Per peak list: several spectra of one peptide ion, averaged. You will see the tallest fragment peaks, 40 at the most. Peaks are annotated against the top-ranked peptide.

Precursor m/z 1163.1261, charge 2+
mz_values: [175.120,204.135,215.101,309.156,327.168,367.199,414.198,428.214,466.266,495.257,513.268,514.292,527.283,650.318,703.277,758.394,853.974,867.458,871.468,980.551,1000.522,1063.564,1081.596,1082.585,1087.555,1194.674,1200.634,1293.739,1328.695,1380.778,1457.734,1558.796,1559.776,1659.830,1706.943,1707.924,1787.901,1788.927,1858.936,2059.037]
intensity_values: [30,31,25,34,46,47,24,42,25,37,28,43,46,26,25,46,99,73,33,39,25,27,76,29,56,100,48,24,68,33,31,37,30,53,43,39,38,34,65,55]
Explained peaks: 204.135 = y2 | 309.156 = internal PTQ-18 | 327.168 = internal PTQ | 367.199 = y3 | 414.198 = internal PTQS | 466.266 = y4 | 513.268 = internal PTQSV | 853.974 = y16^2 | 867.458 = y8 | 980.551 = y9 | 1081.596 = y10 | 1082.585 = y10+i | 1194.674 = y11 | 1293.739 = y12 | 1328.695 = b12-17 | 1380.778 = y13 | 1706.943 = y16 | 1707.924 = y16+i
Peptide: YRDAIPTQSVLTITSNVVYGK
How sure: 0.99
Modified residues: none
Elemental formula: C104H169N27O33
Theoretical neutral mass: 2324.2376 Da
Protein: Formate acetyltransferase 1 (pflB, P09373)
Species: Escherichia coli
Order taken from the database: Y1-I5, P6-Q8, T14-V17, G20-K21

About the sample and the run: Sample: Escherichia coli. Fragmentation: HCD.